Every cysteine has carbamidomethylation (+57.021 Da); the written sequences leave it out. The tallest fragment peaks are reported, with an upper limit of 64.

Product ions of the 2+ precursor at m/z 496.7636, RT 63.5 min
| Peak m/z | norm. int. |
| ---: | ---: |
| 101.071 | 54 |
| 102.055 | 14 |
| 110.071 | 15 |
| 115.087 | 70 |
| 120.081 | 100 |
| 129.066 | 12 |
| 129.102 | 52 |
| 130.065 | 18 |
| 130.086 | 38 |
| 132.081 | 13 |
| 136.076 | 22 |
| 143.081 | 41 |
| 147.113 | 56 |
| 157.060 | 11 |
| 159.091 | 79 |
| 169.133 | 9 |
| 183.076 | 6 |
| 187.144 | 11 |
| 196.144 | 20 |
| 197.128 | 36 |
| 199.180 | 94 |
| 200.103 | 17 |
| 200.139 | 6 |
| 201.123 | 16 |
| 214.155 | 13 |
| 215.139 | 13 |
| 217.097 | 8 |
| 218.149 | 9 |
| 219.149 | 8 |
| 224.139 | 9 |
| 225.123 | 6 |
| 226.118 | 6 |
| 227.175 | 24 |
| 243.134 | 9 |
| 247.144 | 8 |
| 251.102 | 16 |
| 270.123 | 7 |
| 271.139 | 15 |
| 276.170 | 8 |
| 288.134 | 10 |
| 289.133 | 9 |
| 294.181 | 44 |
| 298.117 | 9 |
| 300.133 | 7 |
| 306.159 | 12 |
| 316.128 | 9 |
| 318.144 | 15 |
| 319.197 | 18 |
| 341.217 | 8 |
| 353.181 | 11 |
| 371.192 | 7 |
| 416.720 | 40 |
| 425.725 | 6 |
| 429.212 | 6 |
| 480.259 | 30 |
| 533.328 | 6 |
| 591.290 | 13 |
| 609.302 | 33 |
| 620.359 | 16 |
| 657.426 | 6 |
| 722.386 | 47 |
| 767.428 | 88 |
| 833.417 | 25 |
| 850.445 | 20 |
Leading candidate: AAQIEWFK - 99%
Mods: none
Precursor mass error: -0.1 ppm
Share of listed intensity explained: 60%
Backbone bonds with an ion: 6 of 7
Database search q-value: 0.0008
Observed mass: 991.513 Da
Termini: one end was not made by the enzyme
Residues the ladder does not order: none
What each peak is: imm Q at 101.071, imm E at 102.055, a_2 at 115.087, imm F at 120.081, y_1-H2O at 129.102, y_1-NH3 at 130.086, b_2 at 143.081, y_1 at 147.113, imm W at 159.091, internal AQ at 200.103, internal IE-CO at 215.139, internal IE-H2O at 225.123, internal IE at 243.134, b_3 at 271.139, y_2-H2O at 276.170, internal EW-CO at 288.134, y_2 at 294.181, internal EW-H2O at 298.117, internal EW at 316.128, y_5-NH3++ at 353.181, internal QIE at 371.192, y_6-H2O++ at 416.720, y_6++ at 425.725, internal IEW at 429.212, y_3 at 480.259, y_4-H2O at 591.290, y_4 at 609.302, y_5 at 722.386, y_6-NH3 at 833.417, y_6 at 850.445

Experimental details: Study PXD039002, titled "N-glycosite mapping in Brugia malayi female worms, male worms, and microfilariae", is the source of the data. The specimen is from Brugia malayi. Conditions of this sample: material: microfilariae; time: microfilariae; treatment: PNGase F deglycosylation in 18O water; extract: total tryptic peptides (no enrichment). Protease: trypsin. The mass spectrometer used was Q Exactive, with HCD as the fragmentation method.